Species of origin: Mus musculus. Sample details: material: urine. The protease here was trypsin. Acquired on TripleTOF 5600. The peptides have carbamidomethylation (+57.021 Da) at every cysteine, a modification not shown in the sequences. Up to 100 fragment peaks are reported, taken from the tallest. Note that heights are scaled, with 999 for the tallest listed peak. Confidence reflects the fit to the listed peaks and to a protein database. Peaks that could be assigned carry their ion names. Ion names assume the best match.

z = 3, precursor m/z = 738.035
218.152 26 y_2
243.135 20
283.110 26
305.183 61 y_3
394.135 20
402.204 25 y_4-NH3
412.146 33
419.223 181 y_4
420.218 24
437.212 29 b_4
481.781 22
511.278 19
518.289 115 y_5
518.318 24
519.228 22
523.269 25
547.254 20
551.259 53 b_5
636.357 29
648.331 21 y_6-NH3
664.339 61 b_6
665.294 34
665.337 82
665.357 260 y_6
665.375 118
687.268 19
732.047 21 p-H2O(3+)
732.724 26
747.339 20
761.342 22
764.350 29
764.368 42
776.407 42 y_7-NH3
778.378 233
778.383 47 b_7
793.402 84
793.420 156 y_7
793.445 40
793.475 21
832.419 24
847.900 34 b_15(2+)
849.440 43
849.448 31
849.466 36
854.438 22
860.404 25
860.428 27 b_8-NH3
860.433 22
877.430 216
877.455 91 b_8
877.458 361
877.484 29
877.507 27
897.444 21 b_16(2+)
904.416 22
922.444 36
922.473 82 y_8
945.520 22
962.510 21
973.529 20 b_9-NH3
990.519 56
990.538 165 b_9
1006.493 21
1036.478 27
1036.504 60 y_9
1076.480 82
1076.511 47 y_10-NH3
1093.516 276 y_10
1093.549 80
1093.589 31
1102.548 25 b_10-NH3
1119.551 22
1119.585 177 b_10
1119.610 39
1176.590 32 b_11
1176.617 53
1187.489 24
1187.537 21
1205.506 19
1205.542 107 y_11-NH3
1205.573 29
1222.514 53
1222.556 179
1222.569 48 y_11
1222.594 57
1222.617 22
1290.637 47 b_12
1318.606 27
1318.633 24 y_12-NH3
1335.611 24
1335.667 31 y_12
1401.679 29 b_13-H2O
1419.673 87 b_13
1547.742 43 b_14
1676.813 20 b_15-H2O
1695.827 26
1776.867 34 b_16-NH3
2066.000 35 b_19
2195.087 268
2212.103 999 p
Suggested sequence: LGEHNINVLEGNEQFVNSAK [99%]
Molecular formula: C95H150N28O33
Monoisotopic mass: 2211.0920 Da
Share of listed intensity explained: 54%
Bonds covered: 16 of 19
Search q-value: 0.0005
Stretches of unproven order: L1-H4